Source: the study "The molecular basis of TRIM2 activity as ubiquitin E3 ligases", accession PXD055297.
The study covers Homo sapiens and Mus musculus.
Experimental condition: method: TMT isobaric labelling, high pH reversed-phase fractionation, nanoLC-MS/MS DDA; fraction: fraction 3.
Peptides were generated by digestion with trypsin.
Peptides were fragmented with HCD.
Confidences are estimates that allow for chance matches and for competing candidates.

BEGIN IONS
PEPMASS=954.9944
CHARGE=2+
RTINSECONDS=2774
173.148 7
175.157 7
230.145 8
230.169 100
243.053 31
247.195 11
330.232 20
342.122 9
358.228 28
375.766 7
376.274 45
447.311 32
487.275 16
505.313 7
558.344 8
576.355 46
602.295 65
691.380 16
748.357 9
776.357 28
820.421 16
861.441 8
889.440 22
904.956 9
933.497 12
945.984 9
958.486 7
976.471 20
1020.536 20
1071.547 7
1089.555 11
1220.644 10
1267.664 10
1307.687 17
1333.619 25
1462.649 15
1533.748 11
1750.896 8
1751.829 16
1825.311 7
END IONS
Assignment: [+229.1629]-QEDSSLSLEDEAK[+229.1629]
How sure: 0.99
Modifications: a TMT 6/10/11-plex tag on the N-terminus and a TMT 6/10/11-plex tag on K13 | Bonds covered: 12 of 12 | Species: Mus musculus
Explained peaks: 230.169 = intact tag, 330.232 = a(1), 358.228 = b(1), 376.274 = y(1), 447.311 = y(2), 487.275 = b(2), 558.344 = y(3)-H2O, 576.355 = y(3), 602.295 = b(3), 691.380 = y(4), 776.357 = b(5), 820.421 = y(5), 889.440 = b(6), 933.497 = y(6), 945.984 = prec-H2O++, 976.471 = b(7), 1020.536 = y(7), 1071.547 = b(8)-H2O, 1089.555 = b(8), 1220.644 = y(9), 1307.687 = y(10), 1333.619 = b(10), 1462.649 = b(11), 1533.748 = y(12)-H2O